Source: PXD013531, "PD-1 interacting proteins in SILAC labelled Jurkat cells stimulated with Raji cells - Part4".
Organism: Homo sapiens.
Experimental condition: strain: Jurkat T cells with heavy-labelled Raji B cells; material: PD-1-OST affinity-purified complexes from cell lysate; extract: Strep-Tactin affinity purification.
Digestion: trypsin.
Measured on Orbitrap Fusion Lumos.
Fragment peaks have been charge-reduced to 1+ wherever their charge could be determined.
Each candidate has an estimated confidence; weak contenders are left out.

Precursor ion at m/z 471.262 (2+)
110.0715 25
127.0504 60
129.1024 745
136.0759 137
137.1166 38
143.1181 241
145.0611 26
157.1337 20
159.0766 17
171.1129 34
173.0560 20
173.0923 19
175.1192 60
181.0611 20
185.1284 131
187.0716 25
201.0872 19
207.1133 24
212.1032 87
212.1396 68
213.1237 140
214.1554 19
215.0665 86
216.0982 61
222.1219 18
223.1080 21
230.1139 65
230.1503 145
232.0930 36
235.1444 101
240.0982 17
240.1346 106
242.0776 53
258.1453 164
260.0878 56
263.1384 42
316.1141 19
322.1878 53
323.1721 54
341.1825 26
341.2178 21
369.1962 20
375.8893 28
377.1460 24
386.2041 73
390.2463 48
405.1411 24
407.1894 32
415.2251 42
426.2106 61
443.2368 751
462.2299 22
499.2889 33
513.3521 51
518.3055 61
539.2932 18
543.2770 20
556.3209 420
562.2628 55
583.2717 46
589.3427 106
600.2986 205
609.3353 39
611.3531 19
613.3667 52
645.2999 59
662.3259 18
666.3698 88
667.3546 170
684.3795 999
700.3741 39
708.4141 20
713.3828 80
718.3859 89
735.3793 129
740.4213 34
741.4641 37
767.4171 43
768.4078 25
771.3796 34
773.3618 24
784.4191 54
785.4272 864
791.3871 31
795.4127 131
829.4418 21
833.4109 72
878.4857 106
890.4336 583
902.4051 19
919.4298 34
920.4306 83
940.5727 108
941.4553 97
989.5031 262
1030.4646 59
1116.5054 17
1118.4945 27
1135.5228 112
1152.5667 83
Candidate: (cam)-VTQLPNGR
Confidence: 85%
Lower-ranked matches: something unlisted (prob. 15%)
Molecular formula: C39H68N14O13
Monoisotopic mass: 940.5090 Da
Matched intensity: 48%
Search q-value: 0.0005
Order not fixed by the main ion series: P5-G7
What each peak is: 175.1192 -> y1, 443.2368 -> y4, 222.1219 -> y4^2, 556.3209 -> y5, 684.3795 -> y6, 785.4272 -> y7, 258.1453 -> b2, 386.2041 -> b3, 499.2889 -> b4, 426.2106 -> y4-NH3, 539.2932 -> y5-NH3, 667.3546 -> y6-NH3, 768.4078 -> y7-NH3, 240.1346 -> b2-H2O, 129.1024 -> a1, 230.1503 -> a2, 212.1032 -> internal-PN, 230.1139 -> internal-TQ